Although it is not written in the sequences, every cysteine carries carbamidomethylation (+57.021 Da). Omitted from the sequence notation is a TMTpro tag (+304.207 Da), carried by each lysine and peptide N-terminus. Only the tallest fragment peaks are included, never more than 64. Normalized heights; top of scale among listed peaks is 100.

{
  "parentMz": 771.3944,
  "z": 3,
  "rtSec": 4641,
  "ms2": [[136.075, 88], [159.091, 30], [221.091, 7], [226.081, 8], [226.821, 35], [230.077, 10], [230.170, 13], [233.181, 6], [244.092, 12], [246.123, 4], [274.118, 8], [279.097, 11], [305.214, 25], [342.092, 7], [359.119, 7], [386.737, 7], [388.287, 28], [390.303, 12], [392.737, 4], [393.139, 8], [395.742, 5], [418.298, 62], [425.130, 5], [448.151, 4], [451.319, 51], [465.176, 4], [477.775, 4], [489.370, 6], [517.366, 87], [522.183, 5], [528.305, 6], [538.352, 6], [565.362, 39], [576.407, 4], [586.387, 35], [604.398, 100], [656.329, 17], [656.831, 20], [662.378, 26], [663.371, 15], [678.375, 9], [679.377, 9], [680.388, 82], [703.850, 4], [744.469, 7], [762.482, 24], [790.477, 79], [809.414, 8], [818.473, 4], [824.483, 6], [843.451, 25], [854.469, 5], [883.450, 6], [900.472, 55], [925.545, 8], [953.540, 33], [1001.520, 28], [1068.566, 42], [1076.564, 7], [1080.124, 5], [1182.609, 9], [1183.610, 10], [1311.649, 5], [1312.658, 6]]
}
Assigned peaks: {"604.398": "b3", "136.075": "Y immonium", "517.366": "b2", "680.388": "y3", "790.477": "b4", "418.298": "b1", "900.472": "y5", "451.319": "y1", "1068.566": "b6", "565.362": "y2", "586.387": "b3-H2O", "953.540": "b5", "159.091": "W immonium", "1001.520": "y6", "662.378": "y3-H2O", "843.451": "y4", "305.214": "whole tag", "762.482": "a4", "390.303": "a1", "244.092": "NE internal", "279.097": "YD internal", "1183.610": "b7 M+1", "230.077": "DN internal", "1182.609": "b7", "393.139": "YDN internal", "274.118": "SW internal", "226.081": "NE-H2O internal", "925.545": "a5", "359.119": "DNE internal", "221.091": "GY internal", "489.370": "a2", "883.450": "y5-NH3", "1312.658": "b8 M+1", "522.183": "YDNE internal", "1311.649": "b8", "246.123": "SW-CO internal", "465.176": "WYD internal", "576.407": "a3"}
Ranked matches:
#1 LVSWYDNETGYS(+27.99)NK (0.90)
Modifications: formylation on S12
Chemical formula: C92[13C]14H156N20[15N]4O33
Monoisotopic mass: 2311.1618 Da
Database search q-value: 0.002
Measured neutral mass: 2311.161 Da

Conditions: Digested with trypsin. Acquired on Orbitrap Fusion Lumos.